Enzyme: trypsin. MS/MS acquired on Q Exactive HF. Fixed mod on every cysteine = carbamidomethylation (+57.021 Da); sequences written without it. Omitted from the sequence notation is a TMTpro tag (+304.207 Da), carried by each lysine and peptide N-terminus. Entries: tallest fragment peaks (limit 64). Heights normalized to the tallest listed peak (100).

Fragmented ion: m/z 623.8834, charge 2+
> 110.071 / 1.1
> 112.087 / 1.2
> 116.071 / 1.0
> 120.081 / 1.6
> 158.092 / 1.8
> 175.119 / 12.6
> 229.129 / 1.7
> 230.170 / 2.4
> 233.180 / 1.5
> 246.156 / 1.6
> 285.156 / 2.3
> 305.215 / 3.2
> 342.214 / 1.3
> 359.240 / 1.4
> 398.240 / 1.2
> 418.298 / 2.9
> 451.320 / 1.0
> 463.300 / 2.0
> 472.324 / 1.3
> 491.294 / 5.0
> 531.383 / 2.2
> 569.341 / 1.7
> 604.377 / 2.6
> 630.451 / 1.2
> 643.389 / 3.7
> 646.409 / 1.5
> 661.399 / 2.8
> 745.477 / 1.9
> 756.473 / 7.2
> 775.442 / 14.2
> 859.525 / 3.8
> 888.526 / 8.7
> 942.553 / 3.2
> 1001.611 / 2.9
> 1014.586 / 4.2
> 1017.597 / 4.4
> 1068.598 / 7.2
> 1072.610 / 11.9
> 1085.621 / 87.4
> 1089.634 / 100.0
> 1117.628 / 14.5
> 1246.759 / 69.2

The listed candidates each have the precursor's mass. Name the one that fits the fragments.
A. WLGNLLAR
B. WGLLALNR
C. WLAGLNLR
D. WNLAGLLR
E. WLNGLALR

A, i.e. WLGNLLAR. Looking at matched b and y ions, we get 12 for A, 4 for B, 5 for C, 3 for D and 9 for E.

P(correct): 99%
Assigned peaks:
1246.759	prec
775.442	b4
175.119	y1
888.526	b5
756.473	y7
491.294	b1
643.389	y6
305.215	cleaved tag
1001.611	b6
661.399	b3
604.377	b2
463.300	a1
158.092	y1-NH3
229.129	y2-NH3
569.341	y5-NH3
246.156	y2
359.240	y3
342.214	y3-NH3
472.324	y4
112.087	imm R-NH3